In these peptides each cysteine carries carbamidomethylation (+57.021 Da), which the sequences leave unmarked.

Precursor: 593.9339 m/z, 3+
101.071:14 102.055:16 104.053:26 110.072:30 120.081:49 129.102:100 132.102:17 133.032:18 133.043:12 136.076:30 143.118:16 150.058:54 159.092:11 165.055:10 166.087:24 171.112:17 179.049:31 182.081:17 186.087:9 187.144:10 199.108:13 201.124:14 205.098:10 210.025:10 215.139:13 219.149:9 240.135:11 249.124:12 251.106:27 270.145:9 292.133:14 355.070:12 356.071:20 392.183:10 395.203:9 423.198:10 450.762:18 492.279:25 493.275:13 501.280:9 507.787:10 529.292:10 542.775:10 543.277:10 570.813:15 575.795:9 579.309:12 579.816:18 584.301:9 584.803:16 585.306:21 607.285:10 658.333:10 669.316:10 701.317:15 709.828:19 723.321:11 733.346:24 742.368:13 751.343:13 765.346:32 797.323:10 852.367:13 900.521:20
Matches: {"GLDHM(+15.99)ASSIERMGQTM": "99%"}
Modifications: oxidation on M5
Chemical formula: C70H118N22O26S3
Precursor mass error: +2.7 ppm
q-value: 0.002
Order not fixed by the main ion series: G1-L2, D3-H4, M5-I9, M12-G13
Explained peaks: 150.058 y1, 765.346 b14(2+), 110.072 imm(H), 251.106 y2, 104.053 imm(M), 171.112 b2, 102.055 imm(E), 143.118 a2, 701.317 b13(2+), 101.071 imm(Q), 852.367 y7, 723.321 y6, 423.198 b4, 797.323 b8-18, 607.285 b11(2+), 395.203 a4

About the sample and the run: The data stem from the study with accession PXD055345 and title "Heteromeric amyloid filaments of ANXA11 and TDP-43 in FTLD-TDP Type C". The sample was obtained from Homo sapiens. Sample details: material: prefrontal cortex, sarkosyl-insoluble filament extract; clinical group: FTLD-TDP type C; extract: sarkosyl-insoluble, chymotrypsin digest; fraction: 2. The peptides result from digestion with chymotrypsin. Fragmentation by HCD; spectra measured on Q Exactive Plus.